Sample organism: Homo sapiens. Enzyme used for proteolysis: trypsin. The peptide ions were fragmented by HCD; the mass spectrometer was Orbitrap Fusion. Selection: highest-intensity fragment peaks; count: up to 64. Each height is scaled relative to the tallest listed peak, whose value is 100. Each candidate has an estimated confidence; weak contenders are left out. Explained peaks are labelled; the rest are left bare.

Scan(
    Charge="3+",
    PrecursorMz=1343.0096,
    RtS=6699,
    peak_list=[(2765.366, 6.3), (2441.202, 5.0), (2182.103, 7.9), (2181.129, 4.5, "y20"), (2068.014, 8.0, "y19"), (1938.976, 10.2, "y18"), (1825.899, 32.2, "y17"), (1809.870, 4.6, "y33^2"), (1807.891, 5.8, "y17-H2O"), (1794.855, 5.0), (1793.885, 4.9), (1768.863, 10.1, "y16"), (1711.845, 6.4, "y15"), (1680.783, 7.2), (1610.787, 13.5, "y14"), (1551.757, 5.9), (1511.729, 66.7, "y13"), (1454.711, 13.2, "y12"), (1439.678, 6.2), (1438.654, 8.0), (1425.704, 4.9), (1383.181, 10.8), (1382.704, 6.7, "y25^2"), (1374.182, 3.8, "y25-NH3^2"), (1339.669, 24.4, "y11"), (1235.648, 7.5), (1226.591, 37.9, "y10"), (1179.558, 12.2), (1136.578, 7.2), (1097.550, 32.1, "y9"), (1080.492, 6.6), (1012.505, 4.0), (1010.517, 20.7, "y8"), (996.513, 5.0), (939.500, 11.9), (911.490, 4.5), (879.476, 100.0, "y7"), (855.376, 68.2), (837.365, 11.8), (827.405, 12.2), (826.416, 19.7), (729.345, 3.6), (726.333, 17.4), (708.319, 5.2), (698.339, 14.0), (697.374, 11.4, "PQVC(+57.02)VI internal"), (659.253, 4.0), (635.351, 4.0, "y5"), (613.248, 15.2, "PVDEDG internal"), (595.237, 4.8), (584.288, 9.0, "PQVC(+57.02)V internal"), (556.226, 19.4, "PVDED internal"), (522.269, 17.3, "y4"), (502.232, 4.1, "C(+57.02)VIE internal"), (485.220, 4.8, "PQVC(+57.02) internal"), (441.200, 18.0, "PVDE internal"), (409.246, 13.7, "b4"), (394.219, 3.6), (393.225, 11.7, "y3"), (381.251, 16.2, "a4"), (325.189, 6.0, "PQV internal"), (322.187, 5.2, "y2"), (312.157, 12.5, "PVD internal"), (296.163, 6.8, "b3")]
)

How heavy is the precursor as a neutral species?
4026.007 Da. Working: subtract the proton mass 1.00728 from the m/z, then multiply by 3.

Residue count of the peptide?
Residue count: 37.

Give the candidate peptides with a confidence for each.
#1 (-17.03)-QALIPVDEDGLEPQVC(+57.02)VIELGGTVGDIESMPFIEAFR, probability 99%

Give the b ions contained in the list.
b3 and b4.

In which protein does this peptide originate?
CTP synthase 1 (CTPS1, P17812), residues 128 to 164.

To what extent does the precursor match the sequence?
By calculation the m/z is 1342.9954, which means an error of +10.6 ppm.